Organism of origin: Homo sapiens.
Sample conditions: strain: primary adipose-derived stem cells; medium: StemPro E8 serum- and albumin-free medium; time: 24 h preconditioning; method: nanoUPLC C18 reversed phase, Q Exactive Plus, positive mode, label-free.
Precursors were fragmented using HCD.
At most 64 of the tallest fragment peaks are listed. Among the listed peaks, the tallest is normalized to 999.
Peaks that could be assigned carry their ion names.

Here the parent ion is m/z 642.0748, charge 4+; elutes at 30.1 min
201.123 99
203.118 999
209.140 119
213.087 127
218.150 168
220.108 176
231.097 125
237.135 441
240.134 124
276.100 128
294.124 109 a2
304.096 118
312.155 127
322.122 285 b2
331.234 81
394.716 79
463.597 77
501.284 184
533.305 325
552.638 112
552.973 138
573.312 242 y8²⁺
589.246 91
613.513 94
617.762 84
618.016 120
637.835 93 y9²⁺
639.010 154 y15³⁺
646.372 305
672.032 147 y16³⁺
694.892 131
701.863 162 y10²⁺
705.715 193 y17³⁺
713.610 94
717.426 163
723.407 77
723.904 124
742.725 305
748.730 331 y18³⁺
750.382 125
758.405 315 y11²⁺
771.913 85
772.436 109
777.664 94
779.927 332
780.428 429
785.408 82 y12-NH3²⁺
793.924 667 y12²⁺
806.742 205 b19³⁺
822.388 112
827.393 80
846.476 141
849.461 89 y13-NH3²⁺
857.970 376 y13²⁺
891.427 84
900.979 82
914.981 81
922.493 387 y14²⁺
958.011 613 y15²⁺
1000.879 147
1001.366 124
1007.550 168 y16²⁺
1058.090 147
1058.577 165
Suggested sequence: (+43.01)-FMETVAEKALQEYRKKHREE
Certainty: 0.99
PTMs: carbamylation on the N-terminus; Intensity explained: 38%; Bonds covered: 12 of 19; Source protein: Clusterin (CLU, P10909); Organism: Homo sapiens; Observed mass: 2564.270 Da; Residues whose order the peaks leave open: F1-M2, Y13-E19